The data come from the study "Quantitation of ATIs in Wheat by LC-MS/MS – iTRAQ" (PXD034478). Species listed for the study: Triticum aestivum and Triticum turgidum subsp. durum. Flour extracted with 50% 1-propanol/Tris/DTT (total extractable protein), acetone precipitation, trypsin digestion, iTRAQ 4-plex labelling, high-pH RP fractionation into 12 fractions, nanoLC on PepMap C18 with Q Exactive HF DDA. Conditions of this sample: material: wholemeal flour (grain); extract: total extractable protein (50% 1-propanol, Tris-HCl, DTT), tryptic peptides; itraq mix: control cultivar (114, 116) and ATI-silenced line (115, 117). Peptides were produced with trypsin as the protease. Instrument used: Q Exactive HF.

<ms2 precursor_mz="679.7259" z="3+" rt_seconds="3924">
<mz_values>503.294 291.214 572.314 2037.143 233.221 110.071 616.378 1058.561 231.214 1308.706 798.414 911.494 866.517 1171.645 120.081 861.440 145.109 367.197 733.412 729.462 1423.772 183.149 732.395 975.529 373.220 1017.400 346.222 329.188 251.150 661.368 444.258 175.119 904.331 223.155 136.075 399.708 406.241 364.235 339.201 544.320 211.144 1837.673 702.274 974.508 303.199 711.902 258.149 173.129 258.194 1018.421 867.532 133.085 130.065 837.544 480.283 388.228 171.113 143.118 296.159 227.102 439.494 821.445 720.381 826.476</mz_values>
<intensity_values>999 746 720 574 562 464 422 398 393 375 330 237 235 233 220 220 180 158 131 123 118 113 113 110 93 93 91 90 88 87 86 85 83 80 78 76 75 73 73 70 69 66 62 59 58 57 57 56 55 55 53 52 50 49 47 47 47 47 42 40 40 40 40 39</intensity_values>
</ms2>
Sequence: [iTRAQ4plex]-LDAQPELFIHIIPDK[iTRAQ4plex] (99%)
Chemical formula: C90[13C]6H153N21[15N]2O25 | Precursor error: +0.4 ppm | Explained intensity: 61% | Bonds covered: 13 of 14 | Neutral mass: 2036.156 Da | Residues whose order the peaks leave open: P5-E6
Fragment ions: 110.071 [imm H], 120.081 [imm F], 145.109 [cleaved tag], 183.149 [int(IP-CO)], 211.144 [int(IP)], 223.155 [int(IH-CO)], 227.102 [int(PE)], 251.150 [int(IH)], 258.194 [b1], 291.214 [y1], 364.235 [int(IHI)], 373.220 [b2], 388.228 [y2-H2O], 406.241 [y2], 444.258 [b3], 503.294 [y3], 544.320 [a4], 572.314 [b4], 616.378 [y4], 729.462 [y5], 798.414 [b6], 866.517 [y6], 911.494 [b7], 1058.561 [b8], 1171.645 [b9], 1308.706 [b10]